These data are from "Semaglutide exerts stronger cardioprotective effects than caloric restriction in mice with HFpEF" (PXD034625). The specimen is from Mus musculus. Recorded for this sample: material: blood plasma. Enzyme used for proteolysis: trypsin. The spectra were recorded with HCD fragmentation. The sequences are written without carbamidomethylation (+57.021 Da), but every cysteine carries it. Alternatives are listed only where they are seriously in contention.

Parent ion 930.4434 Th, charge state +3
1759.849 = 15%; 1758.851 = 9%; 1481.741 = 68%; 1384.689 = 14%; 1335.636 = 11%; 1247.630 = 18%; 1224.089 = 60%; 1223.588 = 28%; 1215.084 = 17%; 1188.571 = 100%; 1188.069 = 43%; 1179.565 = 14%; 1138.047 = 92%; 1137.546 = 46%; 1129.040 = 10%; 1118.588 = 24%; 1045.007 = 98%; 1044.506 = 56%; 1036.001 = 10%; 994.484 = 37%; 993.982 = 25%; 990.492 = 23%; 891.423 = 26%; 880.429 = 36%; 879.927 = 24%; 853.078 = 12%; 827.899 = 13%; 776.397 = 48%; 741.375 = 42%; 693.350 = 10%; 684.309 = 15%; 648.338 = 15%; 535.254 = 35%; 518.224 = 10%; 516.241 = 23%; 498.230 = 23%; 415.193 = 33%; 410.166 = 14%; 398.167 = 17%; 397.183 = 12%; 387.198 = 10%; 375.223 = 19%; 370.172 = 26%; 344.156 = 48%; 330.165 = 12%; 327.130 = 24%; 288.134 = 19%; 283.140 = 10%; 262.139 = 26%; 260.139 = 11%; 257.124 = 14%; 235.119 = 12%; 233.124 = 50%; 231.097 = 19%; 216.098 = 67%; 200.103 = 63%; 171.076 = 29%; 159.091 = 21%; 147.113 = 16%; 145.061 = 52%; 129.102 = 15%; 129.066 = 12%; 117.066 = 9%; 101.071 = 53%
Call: SGAQATWTEVSW[Trp->Kynurenin]PHEKVDGALCLDK (prob. 90%)
PTMs: oxidation to kynurenine on W12
Calculated mass: 2788.3126 Da
Error: -1.5 ppm
Cleavages seen: 20 of 24
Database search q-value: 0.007
Source protein: Hemopexin (Hpx, Q91X72)
Measured neutral mass: 2788.308 Da
Ion assignments:
| m/z | ion |
|---|---|
| 101.071 | immonium Q |
| 117.066 | a2 |
| 129.066 | internal GA |
| 129.102 | y1-H2O |
| 145.061 | b2 |
| 147.113 | y1 |
| 159.091 | immonium W |
| 200.103 | internal AQ |
| 216.098 | b3 |
| 231.097 | internal TE |
| 235.119 | internal PH |
| 257.124 | internal GAQ |
| 260.139 | internal TW-CO |
| 262.139 | y2 |
| 288.134 | internal TW |
| 327.130 | b4-NH3 |
| 330.165 | internal TEV |
| 344.156 | b4 |
| 375.223 | y3 |
| 387.198 | a5 |
| 397.183 | b5-H2O |
| 398.167 | b5-NH3 |
| 415.193 | b5 |
| 498.230 | b6-H2O |
| 516.241 | b6 |
| 518.224 | y4-NH3 |
| 535.254 | y4 |
| 648.338 | y5 |
| 684.309 | b7-H2O |
| 741.375 | y13 2+ |
| 776.397 | y7 |
| 827.899 | y14-NH3 2+ |
| 879.927 | y15 2+ |
| 880.429 | y15 2+ isotope |
| 891.423 | y8 |
| 990.492 | y9 |
| 993.982 | y17 2+ |
| 994.484 | y17 2+ isotope |
| 1036.001 | y18-NH3 2+ |
| 1044.506 | y18 2+ |
| 1045.007 | y18 2+ isotope |
| 1118.588 | y10 |
| 1129.040 | y19-NH3 2+ |
| 1137.546 | y19 2+ |
| 1138.047 | y19 2+ isotope |
| 1179.565 | y20-NH3 2+ |
| 1188.069 | y20 2+ |
| 1188.571 | y20 2+ isotope |
| 1215.084 | y21-NH3 2+ |
| 1223.588 | y21 2+ |
| 1224.089 | y21 2+ isotope |
| 1247.630 | y11 |
| 1384.689 | y12 |
| 1481.741 | y13 |
| 1758.851 | y15 |
| 1759.849 | y15 isotope |